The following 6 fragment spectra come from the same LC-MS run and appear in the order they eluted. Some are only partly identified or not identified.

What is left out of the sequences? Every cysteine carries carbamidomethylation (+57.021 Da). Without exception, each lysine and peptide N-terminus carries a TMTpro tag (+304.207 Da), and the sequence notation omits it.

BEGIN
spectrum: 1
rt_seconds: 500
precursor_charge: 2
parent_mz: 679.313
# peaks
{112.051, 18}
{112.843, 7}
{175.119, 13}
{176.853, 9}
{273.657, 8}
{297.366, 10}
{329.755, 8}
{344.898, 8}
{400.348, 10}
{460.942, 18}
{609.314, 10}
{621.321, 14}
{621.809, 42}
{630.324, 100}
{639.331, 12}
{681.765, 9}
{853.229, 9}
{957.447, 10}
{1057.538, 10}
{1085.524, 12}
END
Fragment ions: -
Peptide: no reliable match
Observed mass: 1356.611 Da

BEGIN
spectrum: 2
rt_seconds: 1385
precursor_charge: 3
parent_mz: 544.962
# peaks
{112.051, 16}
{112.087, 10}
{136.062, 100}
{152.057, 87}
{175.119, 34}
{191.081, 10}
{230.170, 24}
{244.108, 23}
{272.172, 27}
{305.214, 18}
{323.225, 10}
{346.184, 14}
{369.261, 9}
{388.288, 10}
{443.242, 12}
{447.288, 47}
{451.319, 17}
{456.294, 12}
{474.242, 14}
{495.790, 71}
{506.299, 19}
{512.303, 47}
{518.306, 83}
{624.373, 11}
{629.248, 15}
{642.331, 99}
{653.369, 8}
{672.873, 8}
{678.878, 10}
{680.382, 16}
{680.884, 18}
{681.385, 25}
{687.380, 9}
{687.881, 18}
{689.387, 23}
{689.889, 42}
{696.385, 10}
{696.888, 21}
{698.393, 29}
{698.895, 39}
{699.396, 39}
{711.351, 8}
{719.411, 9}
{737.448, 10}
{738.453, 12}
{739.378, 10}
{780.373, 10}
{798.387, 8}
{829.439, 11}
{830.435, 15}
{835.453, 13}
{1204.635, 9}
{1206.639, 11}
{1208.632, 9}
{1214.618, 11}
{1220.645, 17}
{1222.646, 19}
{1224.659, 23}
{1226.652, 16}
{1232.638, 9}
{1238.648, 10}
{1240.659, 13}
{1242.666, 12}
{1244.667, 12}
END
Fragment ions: y1+ +R (175.119), y3+ +GN (346.184), y4+ +Q (474.242), y6+ +PA (642.331), b1++ +K (369.261), y7-H3PO4+ (711.351), y8-H3PO4+ (798.387), b3-H3PO4++ (447.288), parent-H3PO4+++ (512.303), imm(R-NH3) (112.087), cleaved tag (305.214)
Peptide: KSS(ph)PAQGNR
Confidence: fairly confident, 90%
Chemical formula: C53[13C]14H116N17[15N]4O23P | Taxon: Homo sapiens | Observed mass: 1631.864 Da

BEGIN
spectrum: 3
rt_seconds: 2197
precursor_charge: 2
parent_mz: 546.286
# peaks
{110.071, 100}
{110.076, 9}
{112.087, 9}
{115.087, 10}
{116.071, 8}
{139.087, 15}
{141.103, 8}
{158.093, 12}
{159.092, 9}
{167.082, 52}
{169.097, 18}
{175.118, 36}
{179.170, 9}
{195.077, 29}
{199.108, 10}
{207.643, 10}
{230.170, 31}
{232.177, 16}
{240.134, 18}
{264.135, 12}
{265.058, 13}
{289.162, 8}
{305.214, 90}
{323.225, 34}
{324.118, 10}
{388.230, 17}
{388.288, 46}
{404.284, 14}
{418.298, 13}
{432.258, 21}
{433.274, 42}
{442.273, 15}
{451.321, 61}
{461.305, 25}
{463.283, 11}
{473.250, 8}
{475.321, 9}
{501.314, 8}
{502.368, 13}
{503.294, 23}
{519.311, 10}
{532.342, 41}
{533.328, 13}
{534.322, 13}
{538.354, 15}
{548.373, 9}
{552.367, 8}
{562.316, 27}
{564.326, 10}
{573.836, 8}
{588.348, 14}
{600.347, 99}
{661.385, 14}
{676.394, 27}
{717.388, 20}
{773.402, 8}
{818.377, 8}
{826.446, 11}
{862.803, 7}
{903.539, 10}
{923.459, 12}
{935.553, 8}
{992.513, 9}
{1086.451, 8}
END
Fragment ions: -
Peptide: none found
Observed mass: 1090.557 Da

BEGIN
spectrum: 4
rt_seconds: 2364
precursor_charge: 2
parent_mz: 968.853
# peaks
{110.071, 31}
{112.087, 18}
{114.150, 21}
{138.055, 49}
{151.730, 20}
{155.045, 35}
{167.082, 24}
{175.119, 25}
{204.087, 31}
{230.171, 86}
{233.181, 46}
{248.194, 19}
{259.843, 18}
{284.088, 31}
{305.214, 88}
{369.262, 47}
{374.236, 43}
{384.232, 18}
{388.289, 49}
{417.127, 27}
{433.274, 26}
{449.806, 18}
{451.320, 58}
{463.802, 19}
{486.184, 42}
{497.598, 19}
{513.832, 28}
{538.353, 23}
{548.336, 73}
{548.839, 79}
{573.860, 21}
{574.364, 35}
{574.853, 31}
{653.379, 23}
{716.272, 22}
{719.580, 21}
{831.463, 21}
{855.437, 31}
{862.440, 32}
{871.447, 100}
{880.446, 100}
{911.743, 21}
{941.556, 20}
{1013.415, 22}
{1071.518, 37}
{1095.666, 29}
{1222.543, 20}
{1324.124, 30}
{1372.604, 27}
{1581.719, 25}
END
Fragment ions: -
Peptide: not identified
Observed mass: 1935.691 Da

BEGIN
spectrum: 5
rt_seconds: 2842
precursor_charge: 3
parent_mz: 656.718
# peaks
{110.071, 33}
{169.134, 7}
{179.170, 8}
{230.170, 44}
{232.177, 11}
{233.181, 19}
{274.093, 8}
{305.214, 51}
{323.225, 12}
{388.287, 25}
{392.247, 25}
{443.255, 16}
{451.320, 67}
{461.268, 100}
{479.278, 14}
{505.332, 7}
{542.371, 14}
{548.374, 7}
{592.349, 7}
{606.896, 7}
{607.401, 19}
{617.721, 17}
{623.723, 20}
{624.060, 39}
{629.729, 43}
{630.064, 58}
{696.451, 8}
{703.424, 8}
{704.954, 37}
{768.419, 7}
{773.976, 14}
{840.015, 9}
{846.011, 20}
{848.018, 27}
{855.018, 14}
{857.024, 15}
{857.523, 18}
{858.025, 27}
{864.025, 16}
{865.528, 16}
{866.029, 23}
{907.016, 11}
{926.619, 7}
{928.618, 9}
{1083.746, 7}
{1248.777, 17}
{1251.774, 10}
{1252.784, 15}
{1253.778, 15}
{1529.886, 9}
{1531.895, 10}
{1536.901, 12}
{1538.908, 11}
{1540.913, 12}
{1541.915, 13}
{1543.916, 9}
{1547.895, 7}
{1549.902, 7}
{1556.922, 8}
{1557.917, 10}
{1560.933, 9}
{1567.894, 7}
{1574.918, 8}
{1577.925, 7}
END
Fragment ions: -
Peptide: unidentified
Observed mass: 1967.132 Da

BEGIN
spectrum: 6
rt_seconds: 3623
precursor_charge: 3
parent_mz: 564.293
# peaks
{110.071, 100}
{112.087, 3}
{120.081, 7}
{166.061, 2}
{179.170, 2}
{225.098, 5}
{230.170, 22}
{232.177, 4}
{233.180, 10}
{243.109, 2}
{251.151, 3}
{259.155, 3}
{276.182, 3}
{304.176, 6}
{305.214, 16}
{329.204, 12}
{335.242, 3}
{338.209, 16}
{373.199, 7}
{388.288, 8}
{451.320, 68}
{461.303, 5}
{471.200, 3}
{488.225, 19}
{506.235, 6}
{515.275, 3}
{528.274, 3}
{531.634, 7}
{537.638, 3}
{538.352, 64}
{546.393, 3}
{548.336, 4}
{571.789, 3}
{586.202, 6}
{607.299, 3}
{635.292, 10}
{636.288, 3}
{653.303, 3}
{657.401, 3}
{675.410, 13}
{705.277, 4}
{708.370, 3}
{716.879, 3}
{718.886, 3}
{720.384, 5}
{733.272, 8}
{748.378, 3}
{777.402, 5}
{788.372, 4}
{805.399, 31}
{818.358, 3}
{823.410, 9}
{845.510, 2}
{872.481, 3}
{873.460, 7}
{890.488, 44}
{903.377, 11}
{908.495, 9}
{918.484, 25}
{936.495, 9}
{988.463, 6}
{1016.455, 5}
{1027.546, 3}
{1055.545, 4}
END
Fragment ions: -
Peptide: not identified
Observed mass: 1689.857 Da

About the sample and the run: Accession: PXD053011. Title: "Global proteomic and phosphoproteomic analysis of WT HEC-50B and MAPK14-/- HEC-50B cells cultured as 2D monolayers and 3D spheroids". Species of origin: Homo sapiens. Recorded for this sample: strain: HEC-50B; material: cells; time: 12 days culture; extract: phosphopeptides (Fe-NTA enrichment); mixed conditions: wild type and MAPK14 knockout, 2D monolayer and 3D spheroid; fraction: 2. The digesting enzyme was trypsin. The mass spectrometer used was Orbitrap Exploris 480, with HCD as the fragmentation method.